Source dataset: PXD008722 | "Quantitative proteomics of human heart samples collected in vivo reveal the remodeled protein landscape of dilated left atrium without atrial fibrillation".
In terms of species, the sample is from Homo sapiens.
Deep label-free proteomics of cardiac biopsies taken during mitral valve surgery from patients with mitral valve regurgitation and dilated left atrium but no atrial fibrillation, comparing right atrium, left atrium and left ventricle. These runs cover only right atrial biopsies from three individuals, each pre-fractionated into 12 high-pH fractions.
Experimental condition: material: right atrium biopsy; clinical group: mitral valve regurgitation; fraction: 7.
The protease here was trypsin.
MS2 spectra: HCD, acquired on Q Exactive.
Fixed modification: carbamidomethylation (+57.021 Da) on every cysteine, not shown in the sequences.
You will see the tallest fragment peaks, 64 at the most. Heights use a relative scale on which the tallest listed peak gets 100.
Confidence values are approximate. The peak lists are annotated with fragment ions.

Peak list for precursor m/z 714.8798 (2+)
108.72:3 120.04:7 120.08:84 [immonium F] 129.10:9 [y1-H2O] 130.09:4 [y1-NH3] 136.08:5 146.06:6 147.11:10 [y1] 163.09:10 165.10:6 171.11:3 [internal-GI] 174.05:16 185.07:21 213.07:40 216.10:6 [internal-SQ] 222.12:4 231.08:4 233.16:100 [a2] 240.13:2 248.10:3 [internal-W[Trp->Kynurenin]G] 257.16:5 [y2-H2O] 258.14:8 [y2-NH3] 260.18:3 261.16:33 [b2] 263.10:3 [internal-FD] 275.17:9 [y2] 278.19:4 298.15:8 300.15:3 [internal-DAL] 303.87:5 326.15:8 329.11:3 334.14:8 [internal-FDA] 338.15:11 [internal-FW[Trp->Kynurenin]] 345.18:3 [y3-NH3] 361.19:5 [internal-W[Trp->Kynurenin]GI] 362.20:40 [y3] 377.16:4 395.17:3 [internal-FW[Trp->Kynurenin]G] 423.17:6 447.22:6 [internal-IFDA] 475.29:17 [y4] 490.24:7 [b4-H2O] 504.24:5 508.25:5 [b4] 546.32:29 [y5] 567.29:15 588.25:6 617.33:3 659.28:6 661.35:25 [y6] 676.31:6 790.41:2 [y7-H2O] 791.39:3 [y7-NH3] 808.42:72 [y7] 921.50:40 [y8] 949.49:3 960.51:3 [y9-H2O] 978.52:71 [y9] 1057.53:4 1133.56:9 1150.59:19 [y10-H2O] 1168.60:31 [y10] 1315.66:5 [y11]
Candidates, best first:
- LFW[Trp->Kynurenin]GIFDALSQK	90%
Intensity explained: 75% | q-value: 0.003 | Organism: Homo sapiens | Precursor neutral mass: 1427.745 Da | Residues whose order the peaks leave open: none